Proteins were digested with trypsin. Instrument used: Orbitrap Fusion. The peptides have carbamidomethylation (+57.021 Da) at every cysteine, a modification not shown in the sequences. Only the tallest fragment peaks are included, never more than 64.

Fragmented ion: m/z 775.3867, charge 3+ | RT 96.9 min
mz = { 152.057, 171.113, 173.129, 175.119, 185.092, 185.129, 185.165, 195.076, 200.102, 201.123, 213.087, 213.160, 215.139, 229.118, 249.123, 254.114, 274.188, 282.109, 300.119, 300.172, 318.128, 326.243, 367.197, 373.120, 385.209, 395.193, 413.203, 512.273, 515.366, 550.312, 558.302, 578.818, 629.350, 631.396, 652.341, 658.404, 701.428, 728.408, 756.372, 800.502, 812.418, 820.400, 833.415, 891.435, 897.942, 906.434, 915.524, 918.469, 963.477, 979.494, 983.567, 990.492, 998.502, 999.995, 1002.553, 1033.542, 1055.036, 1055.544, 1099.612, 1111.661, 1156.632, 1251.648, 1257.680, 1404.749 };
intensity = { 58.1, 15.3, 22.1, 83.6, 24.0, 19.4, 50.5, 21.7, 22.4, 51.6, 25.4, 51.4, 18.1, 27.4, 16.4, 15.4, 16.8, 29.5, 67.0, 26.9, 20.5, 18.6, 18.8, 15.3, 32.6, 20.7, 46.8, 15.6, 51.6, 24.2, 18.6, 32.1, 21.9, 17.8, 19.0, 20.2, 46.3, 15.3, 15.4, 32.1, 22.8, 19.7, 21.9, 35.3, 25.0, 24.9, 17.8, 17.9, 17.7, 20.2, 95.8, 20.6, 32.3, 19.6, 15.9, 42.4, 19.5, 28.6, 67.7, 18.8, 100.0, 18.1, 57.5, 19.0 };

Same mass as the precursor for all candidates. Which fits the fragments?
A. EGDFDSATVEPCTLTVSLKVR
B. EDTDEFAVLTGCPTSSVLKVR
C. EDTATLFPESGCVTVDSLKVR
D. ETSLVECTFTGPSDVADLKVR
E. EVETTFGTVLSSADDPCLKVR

D
The matched b and y ions number 3 for A, 3 for B, 3 for C, 17 for D and 4 for E.

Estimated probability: 0.99
Assignments:
171.113 → internal VA
173.129 → internal SL-CO
175.119 → y1+
185.092 → internal PS
185.165 → internal LV-CO
201.123 → internal SL
213.087 → b2-H2O+
213.160 → internal LV
229.118 → internal VE
249.123 → internal TF
274.188 → y2+
300.119 → b3-H2O+
318.128 → b3+
413.203 → b4-H2O+
512.273 → b5-H2O+
515.366 → y4+
550.312 → y10++
578.818 → y11++
629.350 → y12++
701.428 → y6+
800.502 → y7+
833.415 → y15++
897.942 → y16++
915.524 → y8+
1002.553 → y9+
1099.612 → y10+
1156.632 → y11+
1257.680 → y12+
1404.749 → y13+